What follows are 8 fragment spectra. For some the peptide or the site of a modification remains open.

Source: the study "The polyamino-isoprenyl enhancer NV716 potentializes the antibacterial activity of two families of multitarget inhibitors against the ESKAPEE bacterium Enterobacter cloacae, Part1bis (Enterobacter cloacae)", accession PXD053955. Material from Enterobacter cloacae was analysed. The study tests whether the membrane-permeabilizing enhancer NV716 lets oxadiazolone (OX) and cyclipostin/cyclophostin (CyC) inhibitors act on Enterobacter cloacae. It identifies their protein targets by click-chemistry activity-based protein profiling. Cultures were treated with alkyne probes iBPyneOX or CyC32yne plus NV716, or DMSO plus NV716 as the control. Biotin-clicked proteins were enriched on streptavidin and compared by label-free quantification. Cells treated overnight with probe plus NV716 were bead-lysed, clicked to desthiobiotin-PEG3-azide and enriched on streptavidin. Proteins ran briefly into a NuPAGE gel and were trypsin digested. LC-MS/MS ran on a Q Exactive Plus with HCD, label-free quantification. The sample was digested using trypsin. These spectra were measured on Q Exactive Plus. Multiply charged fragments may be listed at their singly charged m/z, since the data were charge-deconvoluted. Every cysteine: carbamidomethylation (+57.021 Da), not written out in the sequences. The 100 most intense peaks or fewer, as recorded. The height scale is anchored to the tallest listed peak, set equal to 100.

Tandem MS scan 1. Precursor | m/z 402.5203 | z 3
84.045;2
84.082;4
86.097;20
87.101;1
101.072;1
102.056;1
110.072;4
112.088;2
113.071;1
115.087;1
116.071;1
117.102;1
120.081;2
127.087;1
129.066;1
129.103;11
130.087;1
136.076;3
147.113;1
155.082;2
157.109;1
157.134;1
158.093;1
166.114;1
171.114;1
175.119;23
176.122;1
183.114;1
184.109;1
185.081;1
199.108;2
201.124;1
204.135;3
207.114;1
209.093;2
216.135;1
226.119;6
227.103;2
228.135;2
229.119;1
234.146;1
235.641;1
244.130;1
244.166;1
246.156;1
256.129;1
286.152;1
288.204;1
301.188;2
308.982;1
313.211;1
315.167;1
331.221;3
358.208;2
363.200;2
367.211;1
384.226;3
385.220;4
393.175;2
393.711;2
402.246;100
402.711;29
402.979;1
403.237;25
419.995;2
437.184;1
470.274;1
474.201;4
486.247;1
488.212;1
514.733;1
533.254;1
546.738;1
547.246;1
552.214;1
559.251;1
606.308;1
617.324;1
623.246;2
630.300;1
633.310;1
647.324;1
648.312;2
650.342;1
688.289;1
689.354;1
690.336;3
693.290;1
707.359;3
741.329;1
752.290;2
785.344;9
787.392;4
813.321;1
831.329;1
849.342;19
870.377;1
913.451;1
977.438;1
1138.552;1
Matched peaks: 175.119 (y1 +R), 437.184 (y3 +M[Oxidation]D), 552.214 (y4 +D), 623.246 (y5 +A), 752.290 (y6 +E), 849.342 (y7 +P), 977.438 (y8 +K), 546.738 (y9++ +D), 229.119 (b2 +ID), 157.109 (y1-H2O), 158.093 (y1-NH3), 488.212 (y4-CH4SO), 559.251 (y5-CH4SO), 688.289 (y6-CH4SO), 785.344 (y7-CH4SO), 831.329 (y7-H2O), 201.124 (a2), 84.045 (immonium E-H2O), 84.082 (immonium K-NH3), 86.097 (immonium L/I), 102.056 (immonium E), 112.088 (immonium R-NH3), 87.101 (immonium L/I isotope), 176.122 (y1 isotope)
Candidates, best first:
1. IDKPEADM[Oxidation]DR [almost certain, 99%]
PTMs: oxidation on M8
Share of listed intensity explained: 26%
Cleavages seen: 8 of 9
Order not shown by the fragments: M8-D9

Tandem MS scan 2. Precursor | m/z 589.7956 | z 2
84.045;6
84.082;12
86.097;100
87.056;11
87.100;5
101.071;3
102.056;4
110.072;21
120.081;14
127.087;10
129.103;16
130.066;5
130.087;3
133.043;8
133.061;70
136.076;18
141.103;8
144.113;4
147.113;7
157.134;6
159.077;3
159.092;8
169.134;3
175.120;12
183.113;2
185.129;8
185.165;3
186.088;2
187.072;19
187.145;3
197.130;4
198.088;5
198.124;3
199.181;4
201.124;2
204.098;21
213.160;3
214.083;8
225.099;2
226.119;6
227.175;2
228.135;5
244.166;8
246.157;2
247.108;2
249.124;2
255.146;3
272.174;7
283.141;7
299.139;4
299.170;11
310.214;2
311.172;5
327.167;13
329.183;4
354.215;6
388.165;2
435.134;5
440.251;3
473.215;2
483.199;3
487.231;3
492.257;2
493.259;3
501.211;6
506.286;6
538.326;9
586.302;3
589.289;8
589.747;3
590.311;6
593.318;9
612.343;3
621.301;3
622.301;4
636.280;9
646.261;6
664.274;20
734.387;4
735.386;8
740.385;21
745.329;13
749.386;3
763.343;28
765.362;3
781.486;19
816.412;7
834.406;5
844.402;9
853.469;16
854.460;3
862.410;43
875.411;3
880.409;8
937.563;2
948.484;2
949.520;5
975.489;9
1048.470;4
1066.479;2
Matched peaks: 133.061 (y1 +N), 204.098 (y2 +A), 501.211 (b4), 664.274 (b5 +Y), 763.343 (b6 +V), 862.410 (b7 +V), 975.489 (b8 +L), 186.088 (y2-H2O), 187.072 (y2-NH3), 299.170 (y3-H2O), 483.199 (b4-H2O), 646.261 (b5-H2O), 745.329 (b6-H2O), 844.402 (b7-H2O), 102.056 (a1), 249.124 (a2), 473.215 (a4), 636.280 (a5), 157.134 (int. LA-CO), 185.129 (int. LA), 185.165 (int. VL-CO), 213.160 (int. VL), 225.099 (int. SH), 388.165 (int. SHY), 487.231 (int. SHYV), 84.045 (immonium E-H2O), 86.097 (immonium L/I), 87.056 (immonium N), 110.072 (immonium H), 120.081 (immonium F), 136.076 (immonium Y), 87.100 (immonium L/I isotope)
Candidates, best first:
1. EFSHYVVLAN [almost certain, 99%]
PTMs: none
Share of listed intensity explained: 55%
Cleavages seen: 6 of 9
Order not shown by the fragments: E1-H4

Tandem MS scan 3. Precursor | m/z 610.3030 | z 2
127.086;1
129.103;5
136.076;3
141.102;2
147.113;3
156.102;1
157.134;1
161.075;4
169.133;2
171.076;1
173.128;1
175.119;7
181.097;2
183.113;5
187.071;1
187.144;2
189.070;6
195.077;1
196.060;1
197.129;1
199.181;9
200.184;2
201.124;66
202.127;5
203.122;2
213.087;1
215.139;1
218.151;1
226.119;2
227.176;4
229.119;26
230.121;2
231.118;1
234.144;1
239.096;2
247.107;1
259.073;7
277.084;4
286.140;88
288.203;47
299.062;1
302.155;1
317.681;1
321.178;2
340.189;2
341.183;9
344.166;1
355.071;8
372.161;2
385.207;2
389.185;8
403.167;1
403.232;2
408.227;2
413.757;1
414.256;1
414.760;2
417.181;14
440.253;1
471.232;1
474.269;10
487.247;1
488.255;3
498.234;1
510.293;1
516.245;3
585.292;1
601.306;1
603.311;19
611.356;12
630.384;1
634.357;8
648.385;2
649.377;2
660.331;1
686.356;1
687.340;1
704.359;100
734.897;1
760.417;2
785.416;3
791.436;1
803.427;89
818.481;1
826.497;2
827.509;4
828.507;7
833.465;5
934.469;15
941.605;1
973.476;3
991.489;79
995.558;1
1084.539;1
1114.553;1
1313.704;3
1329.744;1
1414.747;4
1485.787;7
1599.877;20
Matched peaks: 175.119 (y1 +R), 288.203 (y2 +L), 403.232 (y3 +D), 474.269 (y4 +A), 603.311 (y5 +E), 302.155 (y5++), 704.359 (y6 +T), 803.427 (y7 +V), 934.469 (y8 +M), 991.489 (y9 +G), 229.119 (b2 +DL), 286.140 (b3 +G), 417.181 (b4 +M), 516.245 (b5 +V), 344.166 (y6-NH3++), 785.416 (y7-H2O), 973.476 (y9-H2O), 487.247 (y9-H2O++), 498.234 (b5-H2O), 201.124 (a2), 389.185 (a4), 488.255 (a5), 161.075 (int. GM-CO), 187.071 (int. AD), 189.070 (int. GM), 203.122 (int. MV-CO), 231.118 (int. MV), 202.127 (a2 isotope), 230.121 (b2 isotope)
Candidates, best first:
1. DLGMVTEADLR [almost certain, 98%]
PTMs: none
Share of listed intensity explained: 75%
Cleavages seen: 9 of 10
Order not shown by the fragments: D1-L2

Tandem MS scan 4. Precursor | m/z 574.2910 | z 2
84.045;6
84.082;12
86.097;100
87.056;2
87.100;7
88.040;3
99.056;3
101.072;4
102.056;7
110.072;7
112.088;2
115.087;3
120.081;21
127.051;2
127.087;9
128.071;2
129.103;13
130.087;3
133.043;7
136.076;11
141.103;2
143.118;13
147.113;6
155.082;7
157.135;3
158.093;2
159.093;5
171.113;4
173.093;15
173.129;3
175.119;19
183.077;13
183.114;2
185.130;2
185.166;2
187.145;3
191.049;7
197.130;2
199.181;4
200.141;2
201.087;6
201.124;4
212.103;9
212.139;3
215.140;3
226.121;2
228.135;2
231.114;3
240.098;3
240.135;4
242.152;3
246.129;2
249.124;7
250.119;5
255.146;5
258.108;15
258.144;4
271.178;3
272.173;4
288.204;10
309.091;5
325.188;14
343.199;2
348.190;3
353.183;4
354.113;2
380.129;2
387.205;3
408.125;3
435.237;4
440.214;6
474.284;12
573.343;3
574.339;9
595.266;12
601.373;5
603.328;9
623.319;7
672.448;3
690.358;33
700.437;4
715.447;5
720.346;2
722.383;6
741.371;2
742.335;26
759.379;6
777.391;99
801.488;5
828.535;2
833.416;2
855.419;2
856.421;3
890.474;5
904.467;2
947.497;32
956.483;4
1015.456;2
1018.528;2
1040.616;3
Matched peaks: 175.119 (y1 +R), 288.204 (y2 +L), 474.284 (y3 +W), 603.328 (y4 +E), 690.358 (y5 +S), 777.391 (y6 +S), 890.474 (y7 +L), 947.497 (y8 +G), 1018.528 (y9 +A), 201.087 (b2 +EA), 258.108 (b3 +G), 158.093 (y1-NH3), 271.178 (y2-NH3), 759.379 (y6-H2O), 183.077 (b2-H2O), 240.098 (b3-H2O), 353.183 (b4-H2O), 440.214 (b5-H2O), 102.056 (a1), 173.093 (a2), 143.118 (int. GL-CO), 171.113 (int. GL), 173.129 (int. LS-CO), 183.114 (int. LS-H2O), 201.124 (int. LS), 240.135 (int. GLS-H2O), 242.152 (int. AGL), 258.144 (int. GLS), 84.045 (immonium E-H2O), 86.097 (immonium L/I), 112.088 (immonium R-NH3), 159.093 (immonium W), 87.100 (immonium L/I isotope)
Candidates, best first:
1. EAGLSSEWLR [almost certain, 99%]
PTMs: none
Share of listed intensity explained: 58%
Cleavages seen: 9 of 9
Order not shown by the fragments: none

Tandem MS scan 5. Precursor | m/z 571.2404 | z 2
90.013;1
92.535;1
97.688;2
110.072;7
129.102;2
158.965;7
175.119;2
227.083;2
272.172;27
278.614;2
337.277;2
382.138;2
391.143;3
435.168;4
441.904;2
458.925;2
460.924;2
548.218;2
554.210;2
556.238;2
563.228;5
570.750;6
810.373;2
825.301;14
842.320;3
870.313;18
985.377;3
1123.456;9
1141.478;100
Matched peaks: 175.119 (y1 +R), 272.172 (y2 +P), 870.313 (b7), 548.218 (b4-H2O), 1141.478 (prec)
Candidates, best first:
1. TDYWCGSPR [highly likely, 90%]
PTMs: only the fixed ones
Share of listed intensity explained: 64%
Cleavages seen: 2 of 8
Order not shown by the fragments: T1-S7

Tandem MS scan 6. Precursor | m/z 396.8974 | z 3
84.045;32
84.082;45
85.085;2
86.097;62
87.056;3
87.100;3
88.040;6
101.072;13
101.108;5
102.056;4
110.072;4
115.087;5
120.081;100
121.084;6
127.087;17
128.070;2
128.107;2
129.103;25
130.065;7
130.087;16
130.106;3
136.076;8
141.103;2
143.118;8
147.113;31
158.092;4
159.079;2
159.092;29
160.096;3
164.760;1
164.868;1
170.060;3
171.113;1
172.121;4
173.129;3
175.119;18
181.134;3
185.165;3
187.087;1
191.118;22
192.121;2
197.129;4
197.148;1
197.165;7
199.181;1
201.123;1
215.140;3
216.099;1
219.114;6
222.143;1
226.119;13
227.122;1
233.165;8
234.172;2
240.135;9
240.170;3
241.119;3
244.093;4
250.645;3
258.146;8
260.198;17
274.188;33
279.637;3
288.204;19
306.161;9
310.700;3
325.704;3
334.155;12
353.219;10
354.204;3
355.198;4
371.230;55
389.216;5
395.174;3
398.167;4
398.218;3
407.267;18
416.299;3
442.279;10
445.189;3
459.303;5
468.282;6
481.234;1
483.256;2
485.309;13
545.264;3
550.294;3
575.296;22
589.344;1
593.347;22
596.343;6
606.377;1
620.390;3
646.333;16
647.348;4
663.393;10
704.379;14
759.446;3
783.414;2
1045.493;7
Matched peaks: 147.113 (y1 +K), 260.198 (y2 +I), 407.267 (y3 +F), 593.347 (y4 +W), 258.146 (b2 +KE), 371.230 (b3 +I), 468.282 (b4 +P), 596.343 (b5 +Q), 129.103 (y1-H2O), 130.087 (y1-NH3), 704.379 (y5-NH3), 240.135 (b2-H2O), 241.119 (b2-NH3), 353.219 (b3-H2O), 354.204 (b3-NH3), 101.108 (a1), 226.119 (int. PQ), 306.161 (int. WF-CO), 334.155 (int. WF), 575.296 (int. QWFI), 84.045 (immonium E-H2O), 84.082 (immonium K-NH3), 86.097 (immonium L/I), 101.072 (immonium Q), 102.056 (immonium E), 120.081 (immonium F), 159.092 (immonium W), 85.085 (immonium K-NH3 isotope), 87.100 (immonium L/I isotope), 121.084 (immonium F isotope), 130.106 (y1-H2O isotope), 160.096 (immonium W isotope), 227.122 (int. PQ isotope)
Candidates, best first:
1. KEIPQWFIK [almost certain, 99%]
PTMs: none
Share of listed intensity explained: 63%
Cleavages seen: 7 of 8
Order not shown by the fragments: K1-E2

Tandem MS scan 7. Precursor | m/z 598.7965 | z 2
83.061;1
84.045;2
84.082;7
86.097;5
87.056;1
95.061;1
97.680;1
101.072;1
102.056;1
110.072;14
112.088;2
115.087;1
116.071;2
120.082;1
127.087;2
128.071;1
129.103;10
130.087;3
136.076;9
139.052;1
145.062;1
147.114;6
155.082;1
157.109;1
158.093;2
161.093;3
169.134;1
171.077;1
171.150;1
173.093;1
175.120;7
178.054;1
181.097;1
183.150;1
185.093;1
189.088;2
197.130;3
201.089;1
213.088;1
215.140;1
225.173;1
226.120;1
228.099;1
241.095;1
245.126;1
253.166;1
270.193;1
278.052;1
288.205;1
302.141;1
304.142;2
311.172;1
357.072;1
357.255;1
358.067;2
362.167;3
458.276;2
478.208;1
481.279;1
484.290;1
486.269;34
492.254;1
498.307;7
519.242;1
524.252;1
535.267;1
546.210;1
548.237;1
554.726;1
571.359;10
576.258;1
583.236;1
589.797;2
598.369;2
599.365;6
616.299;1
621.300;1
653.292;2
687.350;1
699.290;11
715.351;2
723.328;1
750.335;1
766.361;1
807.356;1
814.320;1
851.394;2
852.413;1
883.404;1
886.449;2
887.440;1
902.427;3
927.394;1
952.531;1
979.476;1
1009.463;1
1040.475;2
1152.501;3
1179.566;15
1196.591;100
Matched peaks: 175.120 (y1 +R), 699.290 (y6), 814.320 (y7 +D), 927.394 (y8 +I), 1040.475 (y9 +I), 270.193 (b2 +RI), 498.307 (b4 +ID), 715.351 (b6 +GC), 157.109 (y1-H2O), 158.093 (y1-NH3), 245.126 (y2-NH3), 253.166 (b2-NH3), 481.279 (b4-NH3), 589.797 (prec-H2O++), 1196.591 (prec), 86.097 (immonium L/I), 112.088 (immonium R-NH3), 136.076 (immonium Y)
Candidates, best first:
1. RIIDGCYGSR [almost certain, 99%]
PTMs: only the fixed ones
Share of listed intensity explained: 45%
Cleavages seen: 6 of 9
Order not shown by the fragments: G5-C6, Y7-S9

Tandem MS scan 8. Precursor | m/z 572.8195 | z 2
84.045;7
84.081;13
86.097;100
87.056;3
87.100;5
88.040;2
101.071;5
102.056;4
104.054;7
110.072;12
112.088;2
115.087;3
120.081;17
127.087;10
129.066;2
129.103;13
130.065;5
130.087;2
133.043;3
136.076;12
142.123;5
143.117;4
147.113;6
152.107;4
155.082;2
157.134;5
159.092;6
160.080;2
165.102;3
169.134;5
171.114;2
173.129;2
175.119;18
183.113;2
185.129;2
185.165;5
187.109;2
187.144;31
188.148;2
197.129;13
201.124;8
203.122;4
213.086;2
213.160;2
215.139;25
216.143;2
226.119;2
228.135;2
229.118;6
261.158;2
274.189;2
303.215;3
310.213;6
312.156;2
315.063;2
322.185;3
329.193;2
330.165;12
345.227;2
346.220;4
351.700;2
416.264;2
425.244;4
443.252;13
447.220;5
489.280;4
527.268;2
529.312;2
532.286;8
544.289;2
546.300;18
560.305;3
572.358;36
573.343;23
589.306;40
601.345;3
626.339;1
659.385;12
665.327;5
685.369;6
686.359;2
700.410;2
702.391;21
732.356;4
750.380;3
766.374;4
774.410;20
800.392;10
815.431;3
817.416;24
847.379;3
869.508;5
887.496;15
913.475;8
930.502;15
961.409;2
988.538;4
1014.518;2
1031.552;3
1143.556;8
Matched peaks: 175.119 (y1 +R), 416.264 (y3 +LQ), 601.345 (y6 +GGA), 930.502 (y9 +ESL), 1031.552 (y10 +T), 215.139 (b2 +LT), 913.475 (y9-NH3), 1014.518 (y10-NH3), 197.129 (b2-H2O), 187.144 (a2), 228.135 (int. LGG), 312.156 (int. ESL-H2O), 330.165 (int. ESL), 84.045 (immonium E-H2O), 86.097 (immonium L/I), 101.071 (immonium Q), 102.056 (immonium E), 112.088 (immonium R-NH3), 87.100 (immonium L/I isotope), 188.148 (a2 isotope), 216.143 (b2 isotope)
Candidates, best first:
1. LTESLGGALQR [more likely than not, 70%]
2. LTILVGNSGDR [less likely, 5%]
3. something else [less likely, 25%]